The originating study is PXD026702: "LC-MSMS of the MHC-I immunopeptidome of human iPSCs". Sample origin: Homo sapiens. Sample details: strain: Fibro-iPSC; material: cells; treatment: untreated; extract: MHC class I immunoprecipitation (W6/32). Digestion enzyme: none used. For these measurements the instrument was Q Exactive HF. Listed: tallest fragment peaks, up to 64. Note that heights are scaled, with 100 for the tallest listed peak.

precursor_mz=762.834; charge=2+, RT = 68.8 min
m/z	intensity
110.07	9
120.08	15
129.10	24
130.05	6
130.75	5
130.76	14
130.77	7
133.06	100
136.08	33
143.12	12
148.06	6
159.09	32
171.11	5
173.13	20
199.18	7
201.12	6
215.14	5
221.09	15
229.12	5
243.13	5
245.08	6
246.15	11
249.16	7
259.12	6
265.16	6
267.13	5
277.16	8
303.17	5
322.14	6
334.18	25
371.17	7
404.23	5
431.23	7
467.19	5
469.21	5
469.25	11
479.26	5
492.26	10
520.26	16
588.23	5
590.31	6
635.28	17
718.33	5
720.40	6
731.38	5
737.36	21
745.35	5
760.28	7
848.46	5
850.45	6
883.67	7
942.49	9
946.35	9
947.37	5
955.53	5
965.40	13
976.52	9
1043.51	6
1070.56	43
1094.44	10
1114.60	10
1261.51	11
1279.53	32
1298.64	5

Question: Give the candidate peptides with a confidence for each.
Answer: YGLWDTNDEQGLN
Probability correct: 99%

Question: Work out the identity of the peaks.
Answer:
y1	133.06
Imm-Y	136.08
Imm-W	159.09
b11	1279.53
b3	334.18
b5	635.28
b4	520.26
b2	221.09
b8	965.40
internal GL-CO	143.12
y2	246.15
b11-H2O	1261.51
a4	492.26
b9	1094.44
y4	431.23
internal DE	245.08
y2-NH3	229.12
b6-H2O	718.33
y3	303.17
internal GL	171.11
Looks chimeric with: EIVHIQAGQC(cam)GNQIGAKFWE [z=3] - y1 148.06, b2 243.13, b4 479.26, b6 720.40, y6 737.36, b8 848.46, y7 850.45, b9 976.52